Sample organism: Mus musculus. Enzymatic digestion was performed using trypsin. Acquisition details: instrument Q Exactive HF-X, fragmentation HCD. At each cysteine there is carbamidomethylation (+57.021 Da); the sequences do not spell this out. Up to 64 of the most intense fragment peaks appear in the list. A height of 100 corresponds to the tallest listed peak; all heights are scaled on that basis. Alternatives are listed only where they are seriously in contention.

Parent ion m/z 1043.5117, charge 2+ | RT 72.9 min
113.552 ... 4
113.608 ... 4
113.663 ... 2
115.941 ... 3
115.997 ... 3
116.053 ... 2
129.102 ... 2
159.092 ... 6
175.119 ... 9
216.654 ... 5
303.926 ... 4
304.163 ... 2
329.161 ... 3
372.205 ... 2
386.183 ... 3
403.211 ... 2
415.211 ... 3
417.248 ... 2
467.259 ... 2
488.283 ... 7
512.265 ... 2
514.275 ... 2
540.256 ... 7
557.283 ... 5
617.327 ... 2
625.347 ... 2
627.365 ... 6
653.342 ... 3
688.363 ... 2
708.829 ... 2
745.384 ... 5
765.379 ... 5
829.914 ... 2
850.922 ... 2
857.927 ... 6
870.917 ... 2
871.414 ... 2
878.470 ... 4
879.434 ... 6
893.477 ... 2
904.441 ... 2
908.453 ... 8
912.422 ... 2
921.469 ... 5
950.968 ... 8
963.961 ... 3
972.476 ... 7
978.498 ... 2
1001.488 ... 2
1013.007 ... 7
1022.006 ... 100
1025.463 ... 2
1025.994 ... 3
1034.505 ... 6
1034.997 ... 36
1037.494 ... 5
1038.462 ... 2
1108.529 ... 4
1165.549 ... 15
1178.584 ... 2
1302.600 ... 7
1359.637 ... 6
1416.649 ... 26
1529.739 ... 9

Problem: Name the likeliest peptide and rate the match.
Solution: AAWGK[Carbamyl]IGGHGAEYGAEALER - strong

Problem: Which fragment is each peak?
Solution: imm(W) at 159.092, y1 at 175.119, y2 at 304.163, b3 at 329.161, b4 at 386.183, internal-WGK[Carbamyl] at 415.211, y3 at 417.248, y4 at 488.283, b5-NH3 at 540.256, b5 at 557.283, y5 at 617.327, b6-NH3 at 653.342, y6 at 688.363, y14^2+ at 708.829, y7 at 745.384, y15^2+ at 765.379, y16^2+ at 850.922, y17-NH3^2+ at 870.917, y17-NH3^2+ 13C at 871.414, y17^2+ at 879.434, a9 at 893.477, b9-NH3 at 904.441, y8 at 908.453, b9 at 921.469, y18-NH3^2+ at 963.961, y18^2+ at 972.476, b10 at 978.498, parent-H2O^2+ at 1034.505, parent-NH3^2+ at 1034.997, y9 at 1037.494, y10 at 1108.529, y11 at 1165.549, b12 at 1178.584, y12 at 1302.600, y13 at 1359.637, y14 at 1416.649, y15 at 1529.739